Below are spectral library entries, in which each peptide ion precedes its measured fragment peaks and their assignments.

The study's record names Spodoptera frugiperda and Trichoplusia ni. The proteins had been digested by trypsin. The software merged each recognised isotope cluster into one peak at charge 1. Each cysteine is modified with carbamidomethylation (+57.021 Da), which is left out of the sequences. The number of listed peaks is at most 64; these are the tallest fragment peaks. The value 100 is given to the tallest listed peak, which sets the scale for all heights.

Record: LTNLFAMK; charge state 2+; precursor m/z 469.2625
BEGIN PEAKS
120.081 -> I=27.8 imm(F)
125.107 -> I=6.0
129.103 -> I=10.2 y(1)-H2O+
130.086 -> I=7.7 y(1)-NH3+
142.123 -> I=18.7
147.113 -> I=17.8 y(1)+
152.107 -> I=11.5
169.134 -> I=5.7
173.128 -> I=4.4
175.119 -> I=5.2
178.207 -> I=2.8
178.240 -> I=3.9
183.149 -> I=4.3
187.144 -> I=42.7 a(2)+
197.129 -> I=5.5 b(2)-H2O+
200.138 -> I=8.4 int NL-CO
201.122 -> I=1.9
215.139 -> I=19.6 b(2)+
216.098 -> I=8.1 int TN
226.083 -> I=2.7
228.133 -> I=9.2 int NL
233.166 -> I=2.0
243.134 -> I=2.0
246.156 -> I=2.2
261.157 -> I=2.4
278.154 -> I=19.0 y(2)+
311.172 -> I=9.2 b(3)-H2O+
329.182 -> I=14.3 b(3)+
332.197 -> I=7.8 int LFA
338.172 -> I=2.1
339.166 -> I=2.3
349.191 -> I=34.3 y(3)+
359.239 -> I=2.7
375.204 -> I=15.8 int NLF
439.792 -> I=4.0
441.215 -> I=2.1
446.239 -> I=15.7 int NLFA
460.290 -> I=6.9
472.268 -> I=5.7
476.251 -> I=2.5 int TNLF
486.237 -> I=2.0
496.259 -> I=42.4 y(4)+
519.297 -> I=2.3
530.264 -> I=2.3
544.266 -> I=2.1
547.288 -> I=5.7
561.300 -> I=5.0
569.382 -> I=2.0
575.314 -> I=6.2
587.295 -> I=48.0
609.344 -> I=24.5 y(5)+
665.366 -> I=7.0
668.447 -> I=2.7
682.388 -> I=17.8
691.336 -> I=6.1
696.416 -> I=8.7
700.375 -> I=11.8
706.362 -> I=9.1 y(6)-NH3+
708.373 -> I=2.4
723.387 -> I=84.3 y(6)+
806.420 -> I=2.1 y(7)-H2O+
807.421 -> I=6.0
824.434 -> I=100.0 y(7)+
834.417 -> I=13.4
END PEAKS
Match probability: 99%

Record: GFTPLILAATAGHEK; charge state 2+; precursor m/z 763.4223
BEGIN PEAKS
120.081 -> I=5.3 imm(F)
129.102 -> I=1.9 y(1)-H2O+
149.187 -> I=1.1
149.518 -> I=1.1
161.077 -> I=1.6
171.149 -> I=1.2
177.103 -> I=13.8 a(2)+
178.234 -> I=8.7
181.097 -> I=1.9 int TP-H2O
183.149 -> I=16.7 int PL-CO
199.108 -> I=1.6 int TP
205.097 -> I=16.2 b(2)+
206.893 -> I=1.5
211.144 -> I=34.0 int PL
227.176 -> I=2.4 int LI
235.102 -> I=1.4
258.145 -> I=1.4 y(2)-H2O+
260.141 -> I=2.1
261.122 -> I=1.5
294.181 -> I=2.7 int TPL-H2O
296.235 -> I=1.6
306.144 -> I=15.6 b(3)+
311.171 -> I=2.4
312.191 -> I=8.9 int TPL
324.229 -> I=17.7 int PLI
382.247 -> I=1.7
413.216 -> I=6.6 y(3)+
425.278 -> I=2.0 int TPLI
437.318 -> I=2.0
439.546 -> I=1.7
470.235 -> I=11.3 y(4)+
498.269 -> I=2.7 b(5)-H2O+
501.268 -> I=2.1
506.286 -> I=1.5
508.349 -> I=1.6 int PLILA
509.243 -> I=1.8
516.284 -> I=2.8 b(5)+
541.274 -> I=9.3 y(5)+
629.366 -> I=2.3 b(6)+
638.298 -> I=2.3
642.319 -> I=16.9 y(6)+
644.306 -> I=2.7
661.377 -> I=6.5 y(13)++
713.359 -> I=31.9 y(7)+
723.374 -> I=1.8
757.382 -> I=2.8
766.390 -> I=2.6 y(8)-H2O+
784.396 -> I=66.7 y(8)+
856.463 -> I=2.3
864.444 -> I=1.8
879.476 -> I=2.8 y(9)-H2O+
897.479 -> I=94.0 y(9)+
1010.568 -> I=48.8 y(10)+
1074.577 -> I=2.4
1075.621 -> I=1.7
1098.578 -> I=5.9
1099.601 -> I=2.4
1123.643 -> I=20.2 y(11)+
1220.702 -> I=100.0 y(12)+
END PEAKS
Match probability: 99%

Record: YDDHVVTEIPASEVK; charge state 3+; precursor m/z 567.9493
BEGIN PEAKS
129.101 -> I=2.1 y(1)-H2O+
136.075 -> I=4.4 imm(Y)
141.101 -> I=1.1 int PA-CO
147.112 -> I=1.9 y(1)+
153.009 -> I=1.1
169.097 -> I=2.5 int PA
175.118 -> I=1.3
185.165 -> I=1.1
215.137 -> I=1.8
217.080 -> I=1.1 int SE
231.096 -> I=1.8 int TE
246.180 -> I=5.9 y(2)+
249.734 -> I=1.0
256.129 -> I=1.5 int PAS
385.172 -> I=13.1 int PASE
406.680 -> I=1.9 b(7)-H2O++
456.241 -> I=2.4
462.255 -> I=3.7 y(4)+
471.208 -> I=1.5 b(8)-H2O++
484.238 -> I=4.3 int PASEV
503.192 -> I=1.6
518.244 -> I=1.5
519.798 -> I=4.0
531.182 -> I=5.5 b(4)+
533.299 -> I=9.4
602.259 -> I=4.1 a(5)+
630.246 -> I=13.2 b(5)+
630.345 -> I=86.7 y(6)+
729.321 -> I=13.3 b(6)+
731.403 -> I=1.4
743.428 -> I=1.6 y(7)+
812.352 -> I=7.5 b(7)-H2O+
830.380 -> I=2.5
846.405 -> I=1.5
922.425 -> I=1.4
941.387 -> I=17.4
959.409 -> I=33.4 b(8)+
1072.493 -> I=2.1 b(9)+
1135.533 -> I=100.0
1572.838 -> I=1.3
END PEAKS
Match probability: 99%

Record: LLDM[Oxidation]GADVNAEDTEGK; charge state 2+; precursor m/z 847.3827
BEGIN PEAKS
129.101 -> I=7.8 y(1)-H2O+
130.676 -> I=8.7
132.475 -> I=8.9
135.085 -> I=6.9
154.604 -> I=7.3
163.160 -> I=7.4
175.119 -> I=15.0
181.276 -> I=9.1
182.045 -> I=10.4
182.771 -> I=8.3
199.182 -> I=65.7 a(2)+
204.133 -> I=19.9 y(2)+
227.176 -> I=14.8 b(2)+
236.605 -> I=10.5
239.874 -> I=11.3
263.070 -> I=18.9 int DM[Oxidation]
320.090 -> I=12.9 int DM[Oxidation]G
331.675 -> I=9.6
342.203 -> I=38.2 b(3)+
403.864 -> I=10.7
434.223 -> I=36.4 y(4)+
450.193 -> I=10.4
462.853 -> I=10.3
492.362 -> I=12.4
506.152 -> I=11.2
549.253 -> I=14.6 y(5)+
553.317 -> I=10.3
618.276 -> I=11.0
654.158 -> I=10.3
678.294 -> I=18.5 y(6)+
749.337 -> I=33.0 y(7)+
863.377 -> I=95.0 y(8)+
962.442 -> I=21.3 y(9)+
1077.469 -> I=59.2 y(10)+
1078.454 -> I=33.9
1205.524 -> I=100.0 y(12)+
1403.587 -> I=18.1 y(14)-CH4SO+
1508.267 -> I=11.6
END PEAKS
Match probability: 99%

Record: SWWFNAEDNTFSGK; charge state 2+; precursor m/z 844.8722
BEGIN PEAKS
120.081 -> I=1.4 imm(F)
122.255 -> I=1.7
127.647 -> I=1.3
157.133 -> I=9.4
159.092 -> I=21.4 imm(W)
164.379 -> I=2.2
175.119 -> I=22.7
185.129 -> I=2.9
187.086 -> I=3.4
202.082 -> I=4.1
246.123 -> I=9.6 a(2)+
274.119 -> I=11.1 b(2)+
291.166 -> I=3.9 y(3)+
301.443 -> I=1.9
306.160 -> I=4.0
315.131 -> I=2.6
331.125 -> I=7.4
346.441 -> I=2.2
384.263 -> I=2.6
415.200 -> I=3.0
436.231 -> I=8.5
443.196 -> I=10.6
444.200 -> I=15.9
485.938 -> I=2.4
515.250 -> I=2.2
556.283 -> I=4.3
557.284 -> I=8.4
616.323 -> I=3.0
632.353 -> I=100.0
653.331 -> I=3.1 y(6)+
745.438 -> I=13.9
746.437 -> I=19.5
768.355 -> I=3.7 y(7)+
787.450 -> I=2.2
800.951 -> I=2.2
810.014 -> I=2.2
812.347 -> I=2.3
826.471 -> I=5.8
858.518 -> I=11.2
859.520 -> I=16.6
897.401 -> I=8.0 y(8)+
898.443 -> I=2.7
968.438 -> I=4.2 y(9)+
987.566 -> I=2.9
988.567 -> I=11.3
1082.476 -> I=14.3 y(10)+
1101.599 -> I=37.7
1172.647 -> I=43.1
1212.512 -> I=2.9 y(11)-NH3+
1229.542 -> I=14.7 y(11)+
1302.678 -> I=3.3
1303.692 -> I=3.5
1416.666 -> I=3.0
1503.769 -> I=7.4
END PEAKS
Match probability: 99%